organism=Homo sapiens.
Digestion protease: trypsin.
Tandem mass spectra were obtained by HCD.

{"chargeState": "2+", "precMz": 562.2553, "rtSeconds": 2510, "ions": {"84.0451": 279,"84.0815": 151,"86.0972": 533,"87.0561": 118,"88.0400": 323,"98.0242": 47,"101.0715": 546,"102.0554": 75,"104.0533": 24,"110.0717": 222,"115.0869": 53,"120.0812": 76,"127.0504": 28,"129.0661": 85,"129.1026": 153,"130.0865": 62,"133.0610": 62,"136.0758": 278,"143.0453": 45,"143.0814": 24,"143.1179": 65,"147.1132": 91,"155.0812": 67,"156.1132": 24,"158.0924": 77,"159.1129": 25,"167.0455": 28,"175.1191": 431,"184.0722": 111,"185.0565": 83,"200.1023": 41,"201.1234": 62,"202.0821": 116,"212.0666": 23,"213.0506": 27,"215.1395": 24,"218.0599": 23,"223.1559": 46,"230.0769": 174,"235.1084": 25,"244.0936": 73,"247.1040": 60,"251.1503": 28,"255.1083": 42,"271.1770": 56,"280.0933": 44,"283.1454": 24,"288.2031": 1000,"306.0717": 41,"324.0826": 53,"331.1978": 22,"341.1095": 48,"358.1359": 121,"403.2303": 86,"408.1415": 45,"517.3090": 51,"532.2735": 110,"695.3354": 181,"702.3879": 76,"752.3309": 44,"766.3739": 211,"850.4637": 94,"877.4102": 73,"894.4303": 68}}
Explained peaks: y1 +R at 175.12, y2 +I at 288.20, y3 +D at 403.23, y4 +E at 532.27, y5 +Y at 695.34, y6 +A at 766.37, y7 +Q at 894.43, b2 +[Carbamyl]-AD at 230.08, b3 +Q at 358.14, y1-NH3 at 158.09, y2-NH3 at 271.18, y7-NH3 at 877.41, b2-H2O at 212.07, b3-NH3 at 341.11, a1 at 87.06, a2 at 202.08, internal QA at 200.10, internal AY at 235.11, internal DQ at 244.09, internal YED at 408.14, immonium E-H2O at 84.05, immonium L/I at 86.10, immonium D at 88.04, immonium Q at 101.07, immonium E at 102.06, immonium Y at 136.08
Peptide: [Carbamyl]-ADQAYEDIR [99%]
Explained intensity: 69%
Observed mass: 1122.496 Da
Residues whose order the peaks leave open: A1-D2